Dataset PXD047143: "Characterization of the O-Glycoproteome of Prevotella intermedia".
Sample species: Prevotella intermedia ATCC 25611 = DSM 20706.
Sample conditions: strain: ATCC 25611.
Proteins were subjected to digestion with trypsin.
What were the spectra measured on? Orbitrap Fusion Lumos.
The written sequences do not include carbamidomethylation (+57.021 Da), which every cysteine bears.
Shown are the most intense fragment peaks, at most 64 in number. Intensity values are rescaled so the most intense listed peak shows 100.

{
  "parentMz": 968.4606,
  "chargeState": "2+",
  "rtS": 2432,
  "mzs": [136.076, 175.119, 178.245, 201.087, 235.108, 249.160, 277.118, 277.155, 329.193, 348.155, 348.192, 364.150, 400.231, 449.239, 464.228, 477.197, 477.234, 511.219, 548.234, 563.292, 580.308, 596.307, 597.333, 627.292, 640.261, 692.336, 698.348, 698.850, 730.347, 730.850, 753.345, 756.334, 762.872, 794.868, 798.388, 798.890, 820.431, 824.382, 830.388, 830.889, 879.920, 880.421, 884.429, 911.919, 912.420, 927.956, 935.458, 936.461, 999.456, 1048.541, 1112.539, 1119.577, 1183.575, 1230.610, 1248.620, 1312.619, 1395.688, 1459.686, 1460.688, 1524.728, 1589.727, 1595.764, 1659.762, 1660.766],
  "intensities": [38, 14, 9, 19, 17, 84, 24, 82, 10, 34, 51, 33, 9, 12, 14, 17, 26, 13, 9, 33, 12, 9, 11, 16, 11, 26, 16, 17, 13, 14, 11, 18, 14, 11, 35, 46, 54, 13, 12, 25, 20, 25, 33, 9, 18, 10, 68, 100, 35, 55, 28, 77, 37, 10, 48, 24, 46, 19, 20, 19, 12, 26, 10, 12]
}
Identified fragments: 175.12 -> y1 +R, 464.23 -> y4 +AAM[Oxidation], 627.29 -> y5 +Y, 756.33 -> y6 +E, 884.43 -> y7 +K, 999.46 -> y8 +D, 1112.54 -> y9 +L, 1183.58 -> y10 +A, 1312.62 -> y11 +E, 1459.69 -> y12 +F, 730.35 -> y12^2, 794.87 -> y13^2 +E, 1659.76 -> y14 +A, 830.39 -> y14^2, 911.92 -> y15^2 +Y, 277.16 -> b2 +IY, 348.19 -> b3 +A, 477.23 -> b4 +E, 753.35 -> b6 +FE, 824.38 -> b7 +A, 329.19 -> y3-CH4SO, 400.23 -> y4-CH4SO, 563.29 -> y5-CH4SO, 692.34 -> y6-CH4SO, 820.43 -> y7-CH4SO, 935.46 -> y8-CH4SO, 1048.54 -> y9-CH4SO, 1119.58 -> y10-CH4SO, 1248.62 -> y11-CH4SO, 1395.69 -> y12-CH4SO, 698.35 -> y12-CH4SO^2, 1524.73 -> y13-CH4SO, 762.87 -> y13-CH4SO^2, 1595.76 -> y14-CH4SO, 798.39 -> y14-CH4SO^2, 879.92 -> y15-CH4SO^2, 798.89 -> b14-H2O^2, 249.16 -> a2, 449.24 -> a4, 936.46 -> precursor-CH4SO^2, 348.16 -> internal AEF, 364.15 -> internal YAE, 477.20 -> internal AEFE, 511.22 -> internal YAEF, 136.08 -> Imm-Y, 698.85 -> y12-CH4SO^2 13C, 730.85 -> y12^2 13C, 880.42 -> y15-CH4SO^2 13C, 912.42 -> y15^2 13C, 1460.69 -> y12 13C, 1660.77 -> y14 13C
Peptide matches:
1) IYAEFEALDKEYAAM[Oxidation]R, probability 0.99
Calculated mass: 1934.9084 Da
Matched intensity: 89%
Backbone bonds with an ion: 13 of 15
Neutral mass: 1934.907 Da